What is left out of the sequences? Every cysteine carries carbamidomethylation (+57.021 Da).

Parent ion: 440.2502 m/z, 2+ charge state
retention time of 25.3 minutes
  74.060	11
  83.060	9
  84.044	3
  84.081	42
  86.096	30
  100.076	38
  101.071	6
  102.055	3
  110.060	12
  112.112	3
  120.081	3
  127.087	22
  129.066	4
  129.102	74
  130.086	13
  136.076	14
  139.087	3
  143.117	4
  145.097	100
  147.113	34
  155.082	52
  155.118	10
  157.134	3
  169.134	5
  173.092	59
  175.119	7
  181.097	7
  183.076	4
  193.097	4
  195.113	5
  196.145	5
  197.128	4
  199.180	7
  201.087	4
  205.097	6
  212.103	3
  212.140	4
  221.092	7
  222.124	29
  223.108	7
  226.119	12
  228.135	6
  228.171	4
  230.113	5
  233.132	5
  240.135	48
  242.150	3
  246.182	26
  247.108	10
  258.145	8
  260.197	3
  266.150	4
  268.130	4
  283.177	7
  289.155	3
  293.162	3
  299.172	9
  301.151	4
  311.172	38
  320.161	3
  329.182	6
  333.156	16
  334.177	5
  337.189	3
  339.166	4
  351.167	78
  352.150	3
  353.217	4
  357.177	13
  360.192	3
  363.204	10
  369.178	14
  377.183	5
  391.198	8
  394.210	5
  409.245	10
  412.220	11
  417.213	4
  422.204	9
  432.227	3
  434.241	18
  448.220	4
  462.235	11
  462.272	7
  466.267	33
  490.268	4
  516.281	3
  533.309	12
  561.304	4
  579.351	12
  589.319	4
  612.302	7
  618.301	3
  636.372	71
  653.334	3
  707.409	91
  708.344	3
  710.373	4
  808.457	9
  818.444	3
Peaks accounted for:
* 147.113 = y1
* 246.182 = y2
* 409.245 = y3
* 466.267 = y4
* 579.351 = y5
* 636.372 = y6
* 707.409 = y7
* 808.457 = y8
* 173.092 = b2
* 301.151 = b4
* 129.102 = y1-H2O
* 130.086 = y1-NH3
* 228.171 = y2-H2O
* 155.082 = b2-H2O
* 226.119 = b3-H2O
* 145.097 = a2
* 101.071 = int(AG-CO)
* 129.066 = int(AG)
* 193.097 = int(GY-CO)
* 212.103 = int(TAG-H2O)
* 221.092 = int(GY)
* 228.135 = int(GLG)
* 230.113 = int(TAG)
* 242.150 = int(AGL)
* 299.172 = int(AGLG)
* 320.161 = int(GYV)
* 334.177 = int(LGY)
* 391.198 = int(GLGY)
* 74.060 = immonium T
* 84.081 = immonium K-NH3
* 86.096 = immonium L/I
* 136.076 = immonium Y
Putative peptide: ATAGLGYVK
Conf.: 99%
Chemical formula: C40H66N10O12
Precursor mass error: -0.4 ppm
Intensity explained: 55%
Backbone bonds with an ion: 8 of 8
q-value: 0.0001
Stretches of unproven order: none

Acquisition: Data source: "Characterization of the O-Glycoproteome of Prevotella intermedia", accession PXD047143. Sample source (organism): Prevotella intermedia ATCC 25611 = DSM 20706. Sample details: strain: ATCC 25611. Proteins were subjected to digestion with trypsin. Acquired on Orbitrap Fusion Lumos.